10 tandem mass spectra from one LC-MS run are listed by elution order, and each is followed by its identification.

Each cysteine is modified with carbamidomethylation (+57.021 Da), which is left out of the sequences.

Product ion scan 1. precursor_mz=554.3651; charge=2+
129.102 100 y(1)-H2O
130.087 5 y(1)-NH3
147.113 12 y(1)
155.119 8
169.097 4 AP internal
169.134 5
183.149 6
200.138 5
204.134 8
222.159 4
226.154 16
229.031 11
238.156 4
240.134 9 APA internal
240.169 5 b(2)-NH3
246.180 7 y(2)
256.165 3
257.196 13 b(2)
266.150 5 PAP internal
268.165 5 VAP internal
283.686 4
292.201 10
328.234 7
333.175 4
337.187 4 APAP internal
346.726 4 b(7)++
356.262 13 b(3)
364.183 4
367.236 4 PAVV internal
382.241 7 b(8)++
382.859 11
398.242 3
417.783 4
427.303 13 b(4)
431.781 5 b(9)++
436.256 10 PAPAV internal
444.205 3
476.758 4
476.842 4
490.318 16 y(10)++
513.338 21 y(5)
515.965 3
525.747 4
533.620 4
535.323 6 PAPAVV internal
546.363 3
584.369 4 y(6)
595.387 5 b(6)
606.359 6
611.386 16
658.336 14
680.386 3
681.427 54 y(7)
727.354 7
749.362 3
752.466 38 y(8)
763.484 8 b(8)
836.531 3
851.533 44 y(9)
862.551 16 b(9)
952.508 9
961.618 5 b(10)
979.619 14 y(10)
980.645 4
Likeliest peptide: KKVAPAPAVVK
Confidence in the match: 99%
Calculated mass: 1106.7176 Da; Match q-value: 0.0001; Taxon: Homo sapiens; Precursor neutral mass: 1106.716 Da; Residues whose order the peaks leave open: none

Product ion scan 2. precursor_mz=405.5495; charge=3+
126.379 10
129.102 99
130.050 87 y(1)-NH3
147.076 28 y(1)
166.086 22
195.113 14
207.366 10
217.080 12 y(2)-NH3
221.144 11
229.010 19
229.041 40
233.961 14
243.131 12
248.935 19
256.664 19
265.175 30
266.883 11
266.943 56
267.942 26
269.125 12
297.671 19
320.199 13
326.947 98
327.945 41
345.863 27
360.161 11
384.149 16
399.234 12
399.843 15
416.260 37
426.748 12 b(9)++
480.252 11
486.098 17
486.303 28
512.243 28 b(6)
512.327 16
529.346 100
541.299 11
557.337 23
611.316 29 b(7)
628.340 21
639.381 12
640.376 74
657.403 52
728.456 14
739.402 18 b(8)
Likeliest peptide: KPGGGDVKIESQ
Confidence in the match: 90%
Calculated mass: 1213.6303 Da; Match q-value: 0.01; Taxon: Homo sapiens; Precursor neutral mass: 1213.627 Da; Residues whose order the peaks leave open: K1-D6, E10-S11

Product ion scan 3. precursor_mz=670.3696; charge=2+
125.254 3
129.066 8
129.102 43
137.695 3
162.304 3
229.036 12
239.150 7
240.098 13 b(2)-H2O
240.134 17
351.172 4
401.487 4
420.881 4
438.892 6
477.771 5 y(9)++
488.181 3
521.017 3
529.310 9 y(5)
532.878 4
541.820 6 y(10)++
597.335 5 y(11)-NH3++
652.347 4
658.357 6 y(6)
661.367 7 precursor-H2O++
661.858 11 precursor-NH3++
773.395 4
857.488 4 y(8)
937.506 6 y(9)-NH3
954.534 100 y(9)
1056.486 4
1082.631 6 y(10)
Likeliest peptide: (+42.01)-SQKPAKEGPRLS
Confidence in the match: 90%
Calculated mass: 1338.7256 Da; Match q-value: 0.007; Taxon: Homo sapiens; Precursor neutral mass: 1338.725 Da; Residues whose order the peaks leave open: S1-Q2, A5-K6, G8-S12

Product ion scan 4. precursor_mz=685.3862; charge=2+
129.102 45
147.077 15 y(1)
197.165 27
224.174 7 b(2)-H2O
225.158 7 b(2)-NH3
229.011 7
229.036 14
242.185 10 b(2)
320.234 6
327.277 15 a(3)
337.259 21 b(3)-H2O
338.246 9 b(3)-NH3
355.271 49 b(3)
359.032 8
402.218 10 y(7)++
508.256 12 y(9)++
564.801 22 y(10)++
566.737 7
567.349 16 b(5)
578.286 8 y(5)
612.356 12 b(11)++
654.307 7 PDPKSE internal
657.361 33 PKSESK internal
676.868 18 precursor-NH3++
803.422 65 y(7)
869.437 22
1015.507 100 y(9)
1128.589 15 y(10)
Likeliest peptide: KLIPDPKSESKQ
Confidence in the match: 90%
Calculated mass: 1368.7613 Da; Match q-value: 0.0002; Taxon: Homo sapiens; Precursor neutral mass: 1368.758 Da; Residues whose order the peaks leave open: K1-L2, P4-D5, P6-K7, S8-K11

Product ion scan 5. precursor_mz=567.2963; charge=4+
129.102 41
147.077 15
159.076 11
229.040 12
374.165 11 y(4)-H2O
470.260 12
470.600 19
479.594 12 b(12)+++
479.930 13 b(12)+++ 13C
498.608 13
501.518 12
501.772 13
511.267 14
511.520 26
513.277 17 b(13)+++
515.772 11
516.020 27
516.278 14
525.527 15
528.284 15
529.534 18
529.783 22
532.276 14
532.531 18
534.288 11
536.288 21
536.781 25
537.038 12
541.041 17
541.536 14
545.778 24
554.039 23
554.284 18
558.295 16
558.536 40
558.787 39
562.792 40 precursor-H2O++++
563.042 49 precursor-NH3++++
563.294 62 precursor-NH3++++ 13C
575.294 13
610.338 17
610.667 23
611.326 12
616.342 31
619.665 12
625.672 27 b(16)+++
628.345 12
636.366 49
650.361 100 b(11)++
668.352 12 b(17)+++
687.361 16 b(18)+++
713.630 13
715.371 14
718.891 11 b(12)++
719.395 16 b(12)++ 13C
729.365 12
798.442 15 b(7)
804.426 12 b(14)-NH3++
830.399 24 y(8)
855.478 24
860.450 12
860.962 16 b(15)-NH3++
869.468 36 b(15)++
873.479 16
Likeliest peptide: KTRSLPDRTPFHTSLHQGTS
Confidence in the match: 90%
Calculated mass: 2265.1614 Da; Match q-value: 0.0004; Taxon: Homo sapiens; Precursor neutral mass: 2265.156 Da; Residues whose order the peaks leave open: K1-D7, R8-F11, S14-L15, T19-S20

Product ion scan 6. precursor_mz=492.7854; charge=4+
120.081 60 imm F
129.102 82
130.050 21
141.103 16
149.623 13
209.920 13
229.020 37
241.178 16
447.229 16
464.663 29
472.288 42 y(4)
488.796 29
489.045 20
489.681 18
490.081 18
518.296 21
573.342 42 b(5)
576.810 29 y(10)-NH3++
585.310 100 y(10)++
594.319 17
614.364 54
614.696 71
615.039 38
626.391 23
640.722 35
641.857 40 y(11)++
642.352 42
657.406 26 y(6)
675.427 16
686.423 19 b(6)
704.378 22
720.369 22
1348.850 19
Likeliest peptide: M(+15.99)IKAILIFNNHGKPRLS
Confidence in the match: 90%
Calculated mass: 1967.1139 Da; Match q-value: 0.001; Taxon: Homo sapiens; Precursor neutral mass: 1967.112 Da; Residues whose order the peaks leave open: M1-I5, F8-H11, G12-K13, P14-S17

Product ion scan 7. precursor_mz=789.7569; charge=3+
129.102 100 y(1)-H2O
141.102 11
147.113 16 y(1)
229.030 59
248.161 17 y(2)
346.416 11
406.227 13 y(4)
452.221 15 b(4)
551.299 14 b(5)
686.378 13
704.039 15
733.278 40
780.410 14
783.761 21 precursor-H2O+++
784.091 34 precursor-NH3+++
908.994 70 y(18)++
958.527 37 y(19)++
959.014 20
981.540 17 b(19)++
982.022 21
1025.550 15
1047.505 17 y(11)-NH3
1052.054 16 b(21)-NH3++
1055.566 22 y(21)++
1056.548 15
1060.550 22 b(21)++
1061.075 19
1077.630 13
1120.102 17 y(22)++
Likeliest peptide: KEGHVGLVQELLGRGSSVDSATK
Confidence in the match: 90%
Calculated mass: 2366.2554 Da; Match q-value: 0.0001; Taxon: Homo sapiens; Precursor neutral mass: 2366.249 Da; Residues whose order the peaks leave open: G3-H4, G6-D19, S20-A21

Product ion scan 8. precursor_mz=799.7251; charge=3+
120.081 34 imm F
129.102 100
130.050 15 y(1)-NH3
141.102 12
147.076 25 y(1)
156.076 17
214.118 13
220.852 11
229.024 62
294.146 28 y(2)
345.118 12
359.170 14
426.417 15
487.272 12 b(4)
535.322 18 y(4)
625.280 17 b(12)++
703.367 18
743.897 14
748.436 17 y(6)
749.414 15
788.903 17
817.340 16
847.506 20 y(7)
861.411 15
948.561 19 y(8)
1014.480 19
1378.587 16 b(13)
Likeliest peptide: KCVVTGEDGSESEATVNVKIFQ
Confidence in the match: 90%
Calculated mass: 2396.1530 Da; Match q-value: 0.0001; Taxon: Homo sapiens; Precursor neutral mass: 2396.153 Da; Residues whose order the peaks leave open: K1-V4, T5-S12, N17-V18, K19-I20

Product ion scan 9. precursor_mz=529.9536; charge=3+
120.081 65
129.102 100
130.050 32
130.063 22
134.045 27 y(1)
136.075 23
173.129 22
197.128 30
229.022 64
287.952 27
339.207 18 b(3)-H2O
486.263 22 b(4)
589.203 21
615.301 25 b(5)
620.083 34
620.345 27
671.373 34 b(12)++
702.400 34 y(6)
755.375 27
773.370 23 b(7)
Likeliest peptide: KDIEEASLVKVELD
Confidence in the match: 90%
Calculated mass: 1586.8403 Da; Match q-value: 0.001; Taxon: Homo sapiens; Precursor neutral mass: 1586.839 Da; Residues whose order the peaks leave open: K1-E4, A6-S7, V9-E12

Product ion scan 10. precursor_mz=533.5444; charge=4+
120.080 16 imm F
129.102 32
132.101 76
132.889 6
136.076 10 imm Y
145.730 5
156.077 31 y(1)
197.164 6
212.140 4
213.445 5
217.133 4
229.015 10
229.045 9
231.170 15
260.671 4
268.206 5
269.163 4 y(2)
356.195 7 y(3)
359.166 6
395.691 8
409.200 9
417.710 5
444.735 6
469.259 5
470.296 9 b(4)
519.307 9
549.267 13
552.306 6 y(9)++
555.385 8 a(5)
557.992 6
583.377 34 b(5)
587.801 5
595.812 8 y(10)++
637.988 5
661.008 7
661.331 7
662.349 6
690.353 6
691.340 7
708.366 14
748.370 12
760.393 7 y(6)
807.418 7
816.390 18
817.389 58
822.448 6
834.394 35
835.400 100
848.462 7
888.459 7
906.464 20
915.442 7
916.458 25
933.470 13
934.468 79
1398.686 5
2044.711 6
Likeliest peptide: KIVEIPFNSTNKYQLSIH
Confidence in the match: 90%
Calculated mass: 2130.1473 Da; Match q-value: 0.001; Taxon: Homo sapiens; Precursor neutral mass: 2130.148 Da; Residues whose order the peaks leave open: K1-E4, P6-N8, T10-K12, Y13-L15

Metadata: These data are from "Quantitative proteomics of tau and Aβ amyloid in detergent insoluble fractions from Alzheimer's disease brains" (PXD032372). Species of origin: Homo sapiens. 1% sarkosyl extraction of frontal cortex, 100,000g pellet, trypsin or Lys-N digestion, stable isotope labelled standards, label-free LC-MS/MS on Orbitrap. Experimental condition: material: frontal cortex; clinical group: Alzheimer's disease. Protease for the digest: Lys-N. Mass spectrometer Orbitrap Eclipse, fragmentation HCD.